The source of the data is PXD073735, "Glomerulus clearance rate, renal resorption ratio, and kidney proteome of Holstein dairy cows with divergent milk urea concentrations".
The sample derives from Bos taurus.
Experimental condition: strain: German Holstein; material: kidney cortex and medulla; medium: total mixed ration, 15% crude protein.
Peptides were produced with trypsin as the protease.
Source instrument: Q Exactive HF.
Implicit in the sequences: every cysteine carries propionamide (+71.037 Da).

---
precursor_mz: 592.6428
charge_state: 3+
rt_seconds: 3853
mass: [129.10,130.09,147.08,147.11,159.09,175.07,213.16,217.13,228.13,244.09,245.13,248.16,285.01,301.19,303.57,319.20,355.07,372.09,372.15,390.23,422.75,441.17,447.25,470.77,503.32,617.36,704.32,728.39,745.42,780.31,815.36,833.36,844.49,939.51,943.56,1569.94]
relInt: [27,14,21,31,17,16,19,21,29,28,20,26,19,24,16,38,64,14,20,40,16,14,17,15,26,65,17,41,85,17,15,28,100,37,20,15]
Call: SSQSSLNEVVQNLAATK (confidence 0.99)
PTMs: none; Precursor error: +0.3 ppm; Bonds covered: 11 of 16; Measured neutral mass: 1774.907 Da; Specificity: one end was not made by the enzyme
Fragment assignments:
147.11,y1+
248.16,y2+
319.20,y3+
390.23,y4+
503.32,y5+
617.36,y6+
745.42,y7+
844.49,y8+
422.75,y8++
943.56,y9+
175.07,b2+
704.32,b7+
833.36,b8+
129.10,y1-H2O+
130.09,y1-NH3+
301.19,y3-H2O+
728.39,y7-NH3+
372.15,b4-H2O+
815.36,b8-H2O+
147.08,a2+
228.13,internal LN
244.09,internal NE